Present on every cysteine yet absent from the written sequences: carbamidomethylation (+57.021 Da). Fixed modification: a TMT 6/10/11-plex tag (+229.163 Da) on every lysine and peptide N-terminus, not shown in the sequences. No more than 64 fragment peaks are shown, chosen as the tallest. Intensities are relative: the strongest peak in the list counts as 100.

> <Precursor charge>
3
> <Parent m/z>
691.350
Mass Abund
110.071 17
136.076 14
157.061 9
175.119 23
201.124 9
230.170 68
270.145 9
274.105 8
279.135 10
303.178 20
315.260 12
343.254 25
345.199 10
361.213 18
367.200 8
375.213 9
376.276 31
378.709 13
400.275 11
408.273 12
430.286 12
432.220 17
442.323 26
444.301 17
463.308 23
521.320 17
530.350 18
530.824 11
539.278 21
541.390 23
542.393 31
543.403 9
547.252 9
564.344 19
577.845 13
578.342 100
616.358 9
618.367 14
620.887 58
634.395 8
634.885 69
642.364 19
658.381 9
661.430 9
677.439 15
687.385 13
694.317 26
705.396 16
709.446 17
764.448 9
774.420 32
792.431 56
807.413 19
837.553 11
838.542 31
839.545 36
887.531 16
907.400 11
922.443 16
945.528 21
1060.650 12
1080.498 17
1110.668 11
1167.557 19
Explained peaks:
- 175.119: y1
- 230.170: whole tag
- 274.105: SAD internal
- 303.178: y2
- 315.260: a1
- 343.254: b1
- 430.286: b2
- 432.220: y3
- 547.252: y4
- 618.367: b4
- 687.385: b5-H2O
- 694.317: y5
- 705.396: b5
- 774.420: b6-H2O
- 792.431: b6
- 1080.498: y9
Possible sequences: {"LSTSSSISSADLFDEQR": "firm"}
Chemical formula: C84[13C]4H143N22[15N]O34
Monoisotopic mass: 2071.0272 Da
Precursor neutral mass: 2071.028 Da

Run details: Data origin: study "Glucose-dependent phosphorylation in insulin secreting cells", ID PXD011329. The analysed material came from Rattus norvegicus. Sample conditions: strain: INS-1E; material: cell lysate; medium: Krebs-Ringer bicarbonate HEPES buffer; multiplexed conditions: high glucose 16.7 mM and low glucose 2.5 mM at 5, 30 and 60 min. The digestion used trypsin. Measurements were performed with LTQ Orbitrap Elite as the instrument.